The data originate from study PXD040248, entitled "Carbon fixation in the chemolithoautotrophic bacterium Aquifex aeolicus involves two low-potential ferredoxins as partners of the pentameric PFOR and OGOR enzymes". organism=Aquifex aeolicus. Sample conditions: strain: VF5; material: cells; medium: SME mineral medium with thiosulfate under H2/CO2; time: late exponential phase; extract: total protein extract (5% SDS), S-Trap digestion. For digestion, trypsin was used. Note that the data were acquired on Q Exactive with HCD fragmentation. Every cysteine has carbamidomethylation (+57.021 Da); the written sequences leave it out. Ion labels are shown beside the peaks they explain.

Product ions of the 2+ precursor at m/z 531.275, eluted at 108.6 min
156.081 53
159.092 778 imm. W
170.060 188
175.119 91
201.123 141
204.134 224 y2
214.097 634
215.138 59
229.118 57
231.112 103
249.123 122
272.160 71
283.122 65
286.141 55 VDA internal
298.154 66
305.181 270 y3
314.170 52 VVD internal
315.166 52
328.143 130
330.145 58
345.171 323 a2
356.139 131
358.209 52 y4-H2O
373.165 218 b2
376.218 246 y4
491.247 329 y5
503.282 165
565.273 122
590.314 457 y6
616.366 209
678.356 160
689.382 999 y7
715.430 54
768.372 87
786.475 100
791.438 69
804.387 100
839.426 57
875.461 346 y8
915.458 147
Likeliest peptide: WWVVDATGK - near certain
Modified residues: none | Matched intensity: 57% | Bond coverage: 7 of 8 | Protein's organism: Aquifex aeolicus | Neutral mass: 1060.535 Da | Residues whose order the peaks leave open: G8-K9